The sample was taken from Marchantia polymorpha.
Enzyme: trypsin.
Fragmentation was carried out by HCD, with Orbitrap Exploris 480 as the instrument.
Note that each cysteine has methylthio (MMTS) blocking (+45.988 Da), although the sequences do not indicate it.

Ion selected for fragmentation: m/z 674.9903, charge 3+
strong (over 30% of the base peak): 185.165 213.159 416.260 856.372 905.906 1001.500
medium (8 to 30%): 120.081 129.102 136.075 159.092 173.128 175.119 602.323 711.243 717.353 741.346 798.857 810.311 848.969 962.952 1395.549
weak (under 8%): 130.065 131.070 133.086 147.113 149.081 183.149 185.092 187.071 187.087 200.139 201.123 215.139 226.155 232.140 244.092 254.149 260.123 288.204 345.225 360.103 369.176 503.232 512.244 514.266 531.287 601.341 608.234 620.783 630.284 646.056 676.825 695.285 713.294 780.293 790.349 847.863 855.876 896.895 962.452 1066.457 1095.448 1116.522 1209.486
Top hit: VIVDDEITNGGGLDANAGLR + an aluminium ion in place of three protons (+23.958 Da) (site open)
Est. probability: 90%
Observed mass: 2021.949 Da
Fragment annotation: [(175.12, "y1"), (185.17, "a2"), (187.07, "int. DA"), (213.16, "b2"), (215.14, "int. IT"), (288.20, "y2"), (345.23, "y3"), (416.26, "y4"), (601.34, "y6"), (695.29, "b6"), (741.35, "y15(2+)"), (790.35, "b7-H2O"), (798.86, "y16(2+)"), (847.86, "y17-NH3(2+)"), (856.37, "y17(2+)"), (896.90, "y18-H2O(2+)"), (905.91, "y18(2+)"), (962.45, "y19(2+)")]